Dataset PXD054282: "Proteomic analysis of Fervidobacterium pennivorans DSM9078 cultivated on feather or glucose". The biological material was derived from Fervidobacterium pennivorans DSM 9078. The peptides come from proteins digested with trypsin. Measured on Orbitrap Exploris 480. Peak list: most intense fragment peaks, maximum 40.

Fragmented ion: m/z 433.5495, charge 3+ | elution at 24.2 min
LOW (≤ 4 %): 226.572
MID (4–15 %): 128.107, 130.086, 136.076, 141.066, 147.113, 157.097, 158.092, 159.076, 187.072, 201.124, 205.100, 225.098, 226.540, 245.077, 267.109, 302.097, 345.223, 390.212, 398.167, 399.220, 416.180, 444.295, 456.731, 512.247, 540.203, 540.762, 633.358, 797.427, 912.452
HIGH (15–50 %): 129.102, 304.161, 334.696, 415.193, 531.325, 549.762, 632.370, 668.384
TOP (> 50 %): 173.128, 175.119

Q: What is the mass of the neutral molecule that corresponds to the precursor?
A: 1297.627 Da; that is (m/z − 1.00728) times 3.

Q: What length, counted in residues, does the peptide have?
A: The peptide has 12 residues.

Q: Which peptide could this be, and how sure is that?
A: TVGEDEHSVGLR
ID confidence: almost certain

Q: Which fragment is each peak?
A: y1+ +R = 175.119, y3+ +GL = 345.223, y4+ +V = 444.295, y5+ +S = 531.325, y6+ +H = 668.384, y6++ = 334.696, y7+ +E = 797.427, y7++ = 399.220, y8+ +D = 912.452, y8++ = 456.731, y10++ +GE = 549.762, b2+ +TV = 201.124, y1-NH3+ = 158.092, y7-H2O++ = 390.212, y9-H2O++ = 512.247, y10-H2O++ = 540.762, a2+ = 173.128, int(VG-CO) = 129.102, int(VG) = 157.097, int(GE-CO) = 159.076, int(GE) = 187.072, int(HS) = 225.098, int(ED) = 245.077, int(EH) = 267.109, int(GED) = 302.097

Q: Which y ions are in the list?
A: y1, y3, y4, y5, y6, y7, y8 and y10.

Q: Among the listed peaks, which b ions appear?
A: b2.

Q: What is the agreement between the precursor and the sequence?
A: Taking 433.5494 as the calculated m/z, the error equals +0.3 ppm.